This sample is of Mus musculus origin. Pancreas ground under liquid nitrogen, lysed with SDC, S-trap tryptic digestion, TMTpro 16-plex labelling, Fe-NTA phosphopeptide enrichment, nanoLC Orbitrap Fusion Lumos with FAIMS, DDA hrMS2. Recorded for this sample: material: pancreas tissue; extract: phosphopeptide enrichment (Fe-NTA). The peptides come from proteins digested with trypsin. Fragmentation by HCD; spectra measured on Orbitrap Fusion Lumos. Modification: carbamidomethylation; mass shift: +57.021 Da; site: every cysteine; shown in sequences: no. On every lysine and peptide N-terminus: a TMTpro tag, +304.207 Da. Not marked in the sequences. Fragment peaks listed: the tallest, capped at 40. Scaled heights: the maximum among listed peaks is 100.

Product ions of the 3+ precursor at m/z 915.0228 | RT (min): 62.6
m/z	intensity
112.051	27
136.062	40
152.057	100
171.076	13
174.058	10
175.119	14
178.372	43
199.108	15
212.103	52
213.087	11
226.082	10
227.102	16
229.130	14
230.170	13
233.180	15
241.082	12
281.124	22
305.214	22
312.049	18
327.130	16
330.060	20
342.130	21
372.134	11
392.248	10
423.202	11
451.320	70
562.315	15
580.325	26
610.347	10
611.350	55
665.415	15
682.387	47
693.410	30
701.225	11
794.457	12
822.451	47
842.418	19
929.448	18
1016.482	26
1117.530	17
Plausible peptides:
* SSTLEPEDEDDEEDEDT[Phospho]M[Oxidation]TR (highly likely, 85%)
* SSTLEPEDEDDEEDEDTM[Oxidation]T[Phospho]R (less likely, 5%)
Too few site-determining ions to place the modification firmly.
Formula: C98[13C]7H165N24[15N]2O55PS
Mass error: -3.0 ppm
Intensity explained: 29%
Bond coverage: 6 of 19
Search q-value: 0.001
Protein's organism: Mus musculus
Observed mass: 2742.047 Da
Stretches of unproven order: S2-T3, P6-T17, M18-T19
Annotated peaks, taking the likeliest candidate:
- y(3)(2+), 212.10
- b(5), 822.45
- b(4), 693.41
- b(3), 580.33
- tag ion, 305.21
- internal PED, 342.13
- b(3)-18, 562.32
- a(4), 665.42
- y(1), 175.12
- a(5), 794.46
- y(5)-18, 701.23
- y(3), 423.20
- b(1), 392.25